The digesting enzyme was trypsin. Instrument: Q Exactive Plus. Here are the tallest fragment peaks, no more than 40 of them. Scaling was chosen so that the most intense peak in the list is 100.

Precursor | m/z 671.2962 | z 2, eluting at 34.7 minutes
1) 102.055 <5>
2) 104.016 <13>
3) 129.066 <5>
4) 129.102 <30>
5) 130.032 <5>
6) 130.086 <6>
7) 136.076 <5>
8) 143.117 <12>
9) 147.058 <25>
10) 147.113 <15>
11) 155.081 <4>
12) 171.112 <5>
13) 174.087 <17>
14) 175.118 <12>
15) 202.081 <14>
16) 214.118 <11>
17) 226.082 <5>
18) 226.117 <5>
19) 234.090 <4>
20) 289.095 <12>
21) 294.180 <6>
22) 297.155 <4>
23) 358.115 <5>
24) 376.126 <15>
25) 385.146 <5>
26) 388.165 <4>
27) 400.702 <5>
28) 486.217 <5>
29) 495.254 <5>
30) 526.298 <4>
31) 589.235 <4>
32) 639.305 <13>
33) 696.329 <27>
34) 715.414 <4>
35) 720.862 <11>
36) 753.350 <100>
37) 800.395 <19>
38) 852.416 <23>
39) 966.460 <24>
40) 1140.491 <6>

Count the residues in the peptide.
The peptide is 14 residues long.

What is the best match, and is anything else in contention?
NSC(pam)NVGGGSGGSFK [probable, 90%]

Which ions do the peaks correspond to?
753.350 y9; 129.102 y1-18; 696.329 y8; 966.460 y11; 852.416 y10; 174.087 a2; 147.113 y1; 376.126 b3; 202.081 b2; 639.305 y7; 289.095 int. C(pam)N; 214.118 int. NV; 294.180 y2; 130.086 y1-17; 495.254 y5; 358.115 b3-18; 388.165 int. C(pam)NV; 589.235 b5

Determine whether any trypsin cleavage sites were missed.
Zero missed sites.